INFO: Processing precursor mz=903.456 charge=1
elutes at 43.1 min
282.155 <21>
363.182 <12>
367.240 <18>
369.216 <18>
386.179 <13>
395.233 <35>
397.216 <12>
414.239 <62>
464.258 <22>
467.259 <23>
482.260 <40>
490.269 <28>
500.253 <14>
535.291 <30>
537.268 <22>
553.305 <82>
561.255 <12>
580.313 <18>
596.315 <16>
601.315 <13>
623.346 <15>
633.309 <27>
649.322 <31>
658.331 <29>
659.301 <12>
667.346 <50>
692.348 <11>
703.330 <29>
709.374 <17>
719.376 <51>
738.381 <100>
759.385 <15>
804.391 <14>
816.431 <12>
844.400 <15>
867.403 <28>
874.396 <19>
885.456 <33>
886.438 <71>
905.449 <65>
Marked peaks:
719.376: y7
816.431: y8 +P
395.233: b4
482.260: b5 +S
553.305: b6 +A
667.346: b7 +N
738.381: b8 +A
464.258: b5-H2O
535.291: b6-H2O
649.322: b7-H2O
367.240: a4
885.456: p-H2O
886.438: p-NH3
369.216: internal PLSA
580.313: internal PPLSAN
First choice: SPPLSANAF
Conf.: 99%
Not ruled out: none
PTMs: none | Elemental formula: C41H62N10O13 | Monoisotopic mass: 902.4498 Da | Cleavages seen: 7 of 8 | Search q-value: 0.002 | Protein match: Nuclear receptor corepressor 2 (NCOR2, Q9Y618) | Location: 2357-2365 | Observed mass: 902.449 Da | Order not shown by the fragments: P3-L4

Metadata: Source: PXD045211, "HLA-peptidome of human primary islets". Species sampled: Homo sapiens. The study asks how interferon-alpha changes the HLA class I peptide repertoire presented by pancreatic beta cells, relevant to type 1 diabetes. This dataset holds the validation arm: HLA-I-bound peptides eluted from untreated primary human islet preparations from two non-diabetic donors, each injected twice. Sample details: material: pancreatic islets; clinical group: non-diabetic donor; treatment: none (untreated); extract: HLA class I-bound peptides (W6/32 immunoprecipitation). The workflow contained no protease digestion step. Acquisition was done on timsTOF SCP.